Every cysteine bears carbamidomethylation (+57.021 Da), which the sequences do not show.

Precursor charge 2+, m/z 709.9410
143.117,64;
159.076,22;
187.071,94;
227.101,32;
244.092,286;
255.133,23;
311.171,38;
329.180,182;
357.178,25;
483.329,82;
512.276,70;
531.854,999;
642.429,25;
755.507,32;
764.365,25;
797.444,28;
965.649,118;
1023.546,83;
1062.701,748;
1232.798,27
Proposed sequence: GEGLPPLLIVAIAR
Confidence: 90%
Chemical formula: C66H115N17O17; Calculated monoisotopic mass: 1417.8657 Da; Intensity explained: 88%; Backbone bonds with an ion: 6 of 13; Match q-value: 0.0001; Observed mass: 1417.867 Da; Order not shown by the fragments: G1-E2, P6-L7, I9-R14
Matched peaks:
143.117,64 none;
159.076,22 a2;
187.071,94 b2;
227.101,32 none;
244.092,286 b3;
255.133,23 none;
311.171,38 none;
329.180,182 a4;
357.178,25 b4;
483.329,82 y9^2;
512.276,70 none;
531.854,999 y10^2;
642.429,25 y6;
755.507,32 y7;
764.365,25 none;
797.444,28 none;
965.649,118 y9;
1023.546,83 none;
1062.701,748 y10;
1232.798,27 y12

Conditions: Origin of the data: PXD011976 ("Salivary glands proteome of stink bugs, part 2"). organism=Nezara viridula. Conditions of this sample: material: salivary glands; sex and stage: mature female; extract: soluble protein extract, trypsin digest. Protease for the digest: trypsin. The data come from Q Exactive Plus.